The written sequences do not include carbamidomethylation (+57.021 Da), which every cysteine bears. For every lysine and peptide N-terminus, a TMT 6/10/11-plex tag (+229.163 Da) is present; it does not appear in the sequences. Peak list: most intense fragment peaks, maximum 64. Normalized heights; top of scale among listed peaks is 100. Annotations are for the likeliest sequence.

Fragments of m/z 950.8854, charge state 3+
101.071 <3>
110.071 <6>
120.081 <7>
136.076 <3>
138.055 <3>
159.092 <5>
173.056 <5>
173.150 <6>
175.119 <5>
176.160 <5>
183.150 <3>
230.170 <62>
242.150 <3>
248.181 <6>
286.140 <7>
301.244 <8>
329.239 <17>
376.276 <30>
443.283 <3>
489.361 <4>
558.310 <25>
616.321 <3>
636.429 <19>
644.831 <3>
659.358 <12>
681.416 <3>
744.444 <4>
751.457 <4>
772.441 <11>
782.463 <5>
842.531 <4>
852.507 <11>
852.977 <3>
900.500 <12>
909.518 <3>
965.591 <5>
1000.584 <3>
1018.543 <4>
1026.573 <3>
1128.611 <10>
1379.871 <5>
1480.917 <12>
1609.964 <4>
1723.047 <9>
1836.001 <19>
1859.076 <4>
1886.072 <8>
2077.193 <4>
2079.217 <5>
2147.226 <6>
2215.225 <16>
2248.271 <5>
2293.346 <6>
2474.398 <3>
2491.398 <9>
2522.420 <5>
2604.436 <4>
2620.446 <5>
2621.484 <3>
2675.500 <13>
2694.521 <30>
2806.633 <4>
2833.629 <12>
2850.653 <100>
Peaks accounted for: 376.28 y1, 489.36 y2, 636.43 y3, 751.46 y4, 852.51 y5, 965.59 y6, 1379.87 y8, 1480.92 y9, 1609.96 y10, 1723.05 y11, 2079.22 y14, 2293.35 y16, 2522.42 y18, 329.24 b1, 443.28 b2, 558.31 b3, 659.36 b4, 772.44 b5, 900.50 b6, 1128.61 b8, 1886.07 b13, 2215.23 b16, 301.24 a1, 744.44 a5, 2850.65 parent, 101.07 Q immonium, 120.08 F immonium, 230.17 cleaved tag
Top candidate: VNDTIQIDLETGKITDFIK (very strong, 99%)
Elemental formula: C120[13C]12H219N26[15N]3O39
Share of listed intensity explained: 67%
Source protein: Small ribosomal subunit protein eS4, X isoform (RPS4X, P62701)
Protein's organism: Homo sapiens
Neutral mass: 2849.634 Da
Residues the ladder does not order: I7-D8, G12-K13

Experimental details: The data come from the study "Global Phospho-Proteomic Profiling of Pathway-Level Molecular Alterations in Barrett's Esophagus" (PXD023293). Sample: Homo sapiens. Experimental condition: material: esophageal biopsy; multiplexed: Barrett's esophagus, paired adjacent normal and non-Barrett's control biopsies. The sample was digested using trypsin. Acquisition was done on Q Exactive HF-X. Multiply charged fragments may be listed at their singly charged m/z, since the data were charge-deconvoluted.